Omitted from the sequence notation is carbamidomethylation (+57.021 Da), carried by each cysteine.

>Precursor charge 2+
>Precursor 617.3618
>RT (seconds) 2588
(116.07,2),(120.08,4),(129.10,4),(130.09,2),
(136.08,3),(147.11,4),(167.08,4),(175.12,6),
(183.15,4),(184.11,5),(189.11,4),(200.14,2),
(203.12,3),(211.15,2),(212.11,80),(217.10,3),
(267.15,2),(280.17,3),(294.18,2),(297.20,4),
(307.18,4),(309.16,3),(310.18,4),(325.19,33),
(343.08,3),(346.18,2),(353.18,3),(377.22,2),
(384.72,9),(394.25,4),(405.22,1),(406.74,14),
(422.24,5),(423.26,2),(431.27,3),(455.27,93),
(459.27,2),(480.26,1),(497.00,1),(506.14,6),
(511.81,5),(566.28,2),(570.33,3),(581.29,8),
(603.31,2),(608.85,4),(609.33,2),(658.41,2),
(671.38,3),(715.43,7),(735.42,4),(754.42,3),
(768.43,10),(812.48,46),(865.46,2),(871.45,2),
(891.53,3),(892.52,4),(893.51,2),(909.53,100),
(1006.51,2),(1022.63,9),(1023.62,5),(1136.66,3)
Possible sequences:
#1 PNLPPGGGLAGKR [firm]
Chemical formula: C54H92N18O15; Error: +8.2 ppm; Explained intensity: 76%; Backbone bonds with an ion: 8 of 12; Measured neutral mass: 1232.709 Da; Order not shown by the fragments: G7-L9, A10-K12
Peak annotations:
909.53,y10
455.27,y10²⁺
212.11,b2
812.48,y9
325.19,b3
406.74,y9²⁺
1022.63,y11
715.43,y8
175.12,y1
511.81,y11²⁺
184.11,a2
422.24,b4
394.25,a4
183.15,int. LP-CO
307.18,b3-H2O
297.20,a3
608.85,precursor-NH3²⁺
431.27,y4
1136.66,y12
309.16,int. PPGG
658.41,y7
211.15,int. LP
405.22,b4-NH3

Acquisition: In terms of species, the sample is from Homo sapiens. Tandem mass spectra were obtained by HCD.